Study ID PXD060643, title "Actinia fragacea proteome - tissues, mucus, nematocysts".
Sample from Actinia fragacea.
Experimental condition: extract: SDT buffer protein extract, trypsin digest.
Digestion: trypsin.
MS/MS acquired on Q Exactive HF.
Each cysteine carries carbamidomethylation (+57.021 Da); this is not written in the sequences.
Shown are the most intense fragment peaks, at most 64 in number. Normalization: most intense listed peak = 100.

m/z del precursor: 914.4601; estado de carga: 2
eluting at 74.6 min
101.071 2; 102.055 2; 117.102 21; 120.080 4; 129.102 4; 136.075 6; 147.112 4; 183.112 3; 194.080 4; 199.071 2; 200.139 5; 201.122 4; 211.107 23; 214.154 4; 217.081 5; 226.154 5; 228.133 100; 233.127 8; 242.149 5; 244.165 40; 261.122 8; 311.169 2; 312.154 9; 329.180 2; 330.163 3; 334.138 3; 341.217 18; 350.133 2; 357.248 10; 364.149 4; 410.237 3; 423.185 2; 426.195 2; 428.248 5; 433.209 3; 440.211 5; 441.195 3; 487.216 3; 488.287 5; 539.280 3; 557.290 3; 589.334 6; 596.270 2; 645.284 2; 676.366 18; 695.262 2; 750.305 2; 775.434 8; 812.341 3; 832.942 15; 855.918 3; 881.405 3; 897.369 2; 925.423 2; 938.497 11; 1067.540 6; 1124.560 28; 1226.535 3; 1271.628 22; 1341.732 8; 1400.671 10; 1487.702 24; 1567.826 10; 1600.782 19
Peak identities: 101.071 imm Q | 102.055 imm E | 120.080 imm F | 129.102 y1-H2O | 136.075 imm Y | 147.112 y1 | 183.112 internal LS-H2O | 199.071 internal SE-H2O | 200.139 a2 | 201.122 internal LS | 211.107 b2-NH3 | 214.154 internal QL-CO | 217.081 internal SE | 226.154 y2-H2O | 228.133 b2 | 242.149 internal QL | 244.165 y2 | 311.169 internal QLS-H2O | 312.154 internal LSE-H2O | 329.180 internal QLS | 330.163 internal LSE | 334.138 internal EFG | 341.217 b3 | 350.133 internal GEY | 357.248 y3 | 364.149 internal SEF | 410.237 b4-H2O | 428.248 b4 | 433.209 internal STML | 488.287 y4 | 539.280 b5-H2O | 557.290 b5 | 589.334 y5 | 676.366 y6 | 775.434 y7 | 855.918 y15-H2O²⁺ | 938.497 y8 | 1067.540 y9 | 1124.560 y10 | 1271.628 y11 | 1400.671 y12 | 1487.702 y13 | 1600.782 y14
What it could be:
1. VQLSEFGEYVSTMLPK (secure, 99%)
Modified residues: none
Molecular formula: C83H130N18O26S
Monoisotopic mass: 1826.9124 Da
Mass error: -3.7 ppm
Bond coverage: 14 of 15
Source protein: NADH dehydrogenase [ubiquinone] iron-sulfur protein 3, mitochondrial (LOC116300973, A0A6P8IGI9)
Protein positions: 57-72
Specificity: one end was not made by the enzyme
Residues whose order the peaks leave open: V1-Q2